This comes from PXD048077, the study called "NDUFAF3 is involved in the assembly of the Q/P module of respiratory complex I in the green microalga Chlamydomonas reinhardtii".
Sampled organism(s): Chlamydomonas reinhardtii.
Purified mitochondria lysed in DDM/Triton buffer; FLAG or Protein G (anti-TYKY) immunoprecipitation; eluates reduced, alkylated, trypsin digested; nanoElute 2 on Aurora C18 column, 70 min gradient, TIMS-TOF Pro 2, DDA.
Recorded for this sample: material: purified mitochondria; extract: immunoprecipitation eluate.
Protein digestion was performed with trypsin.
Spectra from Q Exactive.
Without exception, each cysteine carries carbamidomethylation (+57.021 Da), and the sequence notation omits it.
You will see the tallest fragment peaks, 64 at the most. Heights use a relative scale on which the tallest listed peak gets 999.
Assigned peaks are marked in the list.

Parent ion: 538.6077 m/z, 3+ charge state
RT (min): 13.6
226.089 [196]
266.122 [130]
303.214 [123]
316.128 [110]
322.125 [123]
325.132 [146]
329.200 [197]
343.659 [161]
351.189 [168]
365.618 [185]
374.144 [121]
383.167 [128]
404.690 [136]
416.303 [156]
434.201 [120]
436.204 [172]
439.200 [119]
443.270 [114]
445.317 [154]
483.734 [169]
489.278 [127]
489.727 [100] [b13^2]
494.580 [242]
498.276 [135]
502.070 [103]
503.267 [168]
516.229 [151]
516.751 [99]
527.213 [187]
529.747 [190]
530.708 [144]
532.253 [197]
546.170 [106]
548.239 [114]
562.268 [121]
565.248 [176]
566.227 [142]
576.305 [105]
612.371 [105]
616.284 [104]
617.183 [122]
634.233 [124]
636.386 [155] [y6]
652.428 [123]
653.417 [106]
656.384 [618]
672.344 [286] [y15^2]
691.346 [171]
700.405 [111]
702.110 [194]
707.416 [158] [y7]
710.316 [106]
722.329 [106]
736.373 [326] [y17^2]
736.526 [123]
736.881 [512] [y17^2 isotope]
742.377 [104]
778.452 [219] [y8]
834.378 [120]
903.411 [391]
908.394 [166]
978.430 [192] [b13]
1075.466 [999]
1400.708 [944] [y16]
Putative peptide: AAAGGGGAGHEAAVPAPPR
Estimated probability: 90%
Not ruled out: none found
Mods: none
Chemical formula: C68H108N24O22
Precursor error: -3.5 ppm
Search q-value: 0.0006
Protein: 3-hydroxyisobutyrate dehydrogenase (CHLRE_14g630859v5, A0A2K3CYQ5)
Location: 90-108
Protein's organism: Chlamydomonas reinhardtii
Precursor neutral mass: 1612.801 Da